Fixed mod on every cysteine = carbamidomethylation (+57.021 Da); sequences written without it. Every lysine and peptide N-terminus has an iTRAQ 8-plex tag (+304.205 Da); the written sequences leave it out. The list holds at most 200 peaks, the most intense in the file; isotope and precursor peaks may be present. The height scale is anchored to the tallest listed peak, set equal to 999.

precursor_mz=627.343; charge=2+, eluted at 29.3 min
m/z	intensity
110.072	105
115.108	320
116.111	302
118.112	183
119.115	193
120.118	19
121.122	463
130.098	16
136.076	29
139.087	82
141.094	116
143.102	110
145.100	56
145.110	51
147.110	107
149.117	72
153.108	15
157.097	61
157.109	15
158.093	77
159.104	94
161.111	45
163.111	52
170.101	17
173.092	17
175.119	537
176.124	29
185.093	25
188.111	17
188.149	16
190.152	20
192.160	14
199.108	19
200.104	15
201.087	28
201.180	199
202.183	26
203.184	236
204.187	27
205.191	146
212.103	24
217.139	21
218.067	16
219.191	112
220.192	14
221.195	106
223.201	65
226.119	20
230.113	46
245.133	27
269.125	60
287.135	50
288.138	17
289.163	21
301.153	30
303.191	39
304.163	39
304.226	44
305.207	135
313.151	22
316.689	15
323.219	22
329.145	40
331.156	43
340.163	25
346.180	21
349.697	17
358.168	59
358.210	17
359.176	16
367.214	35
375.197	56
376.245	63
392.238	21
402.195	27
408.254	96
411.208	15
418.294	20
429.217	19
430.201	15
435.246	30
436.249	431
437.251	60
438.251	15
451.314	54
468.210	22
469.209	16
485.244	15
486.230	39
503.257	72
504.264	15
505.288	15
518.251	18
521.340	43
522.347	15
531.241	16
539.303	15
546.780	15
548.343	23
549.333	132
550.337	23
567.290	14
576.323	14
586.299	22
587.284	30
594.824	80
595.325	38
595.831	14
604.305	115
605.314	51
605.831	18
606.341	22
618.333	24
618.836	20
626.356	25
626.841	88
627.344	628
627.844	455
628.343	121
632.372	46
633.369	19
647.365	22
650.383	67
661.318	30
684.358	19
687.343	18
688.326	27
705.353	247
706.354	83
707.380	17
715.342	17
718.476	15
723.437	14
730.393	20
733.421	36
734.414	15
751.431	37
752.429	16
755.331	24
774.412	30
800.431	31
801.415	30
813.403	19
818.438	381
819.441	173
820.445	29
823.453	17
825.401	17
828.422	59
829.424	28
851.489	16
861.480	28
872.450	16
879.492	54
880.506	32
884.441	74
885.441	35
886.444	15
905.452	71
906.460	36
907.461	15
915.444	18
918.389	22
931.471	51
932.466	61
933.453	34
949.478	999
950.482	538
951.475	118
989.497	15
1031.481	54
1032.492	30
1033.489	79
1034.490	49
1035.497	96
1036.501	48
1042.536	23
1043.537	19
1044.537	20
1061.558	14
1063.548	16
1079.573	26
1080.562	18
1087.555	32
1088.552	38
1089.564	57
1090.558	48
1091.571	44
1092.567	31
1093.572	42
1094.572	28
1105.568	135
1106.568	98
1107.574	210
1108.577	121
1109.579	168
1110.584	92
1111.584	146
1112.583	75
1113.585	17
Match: MLTTQAER
How sure: 0.99
Molecular formula: C45[13C]7H92N15[15N]O17S | Theoretical neutral mass: 1252.6752 Da | Share of listed intensity explained: 44% | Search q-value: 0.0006 | Precursor neutral mass: 1252.671 Da | Cleavage: one end was not made by the enzyme | Order not fixed by the main ion series: none
Peak annotations:
627.344	precursor++
175.119	y1
121.122	reporter
627.844	precursor++ iso1
436.249	b1
818.438	y7
115.108	reporter
116.111	reporter
705.353	y6
119.115	reporter
118.112	reporter
819.441	y7 iso1
549.333	b2
628.343	precursor++ iso2
604.305	y5
408.254	a1
706.354	y6 iso1
158.093	y1-NH3
503.257	y4
650.383	b3
437.251	b1 iso1
358.168	y3-NH3
375.197	y3
879.492	b5
605.314	y5 iso1
287.135	y2-NH3
632.372	b3-H2O
521.340	a2
329.145	int(QAE)
486.230	y4-NH3
304.163	y2
751.431	b4
733.421	b4-H2O
800.431	y7-H2O
587.284	y5-NH3
801.415	y7-NH3
301.153	int(TQA)
820.445	y7 iso2
176.124	y1 iso1
861.480	b5-H2O
688.326	y6-NH3
1079.573	b7
618.333	precursor-H2O++
550.337	b2 iso1
586.299	y5-H2O
618.836	precursor-H2O++ iso1
120.118	reporter
633.369	b3-H2O iso1
687.343	y6-H2O
288.138	y2-NH3 iso1
752.429	b4 iso1
438.251	b1 iso2
157.109	y1-H2O
504.264	y4 iso1
522.347	a2 iso1
485.244	y4-H2O
723.437	a4
1061.558	b7-H2O

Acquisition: The origin of the sample is Sus scrofa domesticus. Sample conditions: run type: fraction series; strain: Duroc x Landrace x Large White crossbred; material: longissimus dorsi skeletal muscle; multiplexed diets: control (1.31% lysine), lysine deficiency (0.83% lysine), lysine rescue, pooled reference; fraction: 14. Digest: trypsin. MS instrument: Orbitrap Fusion | fragmentation: HCD.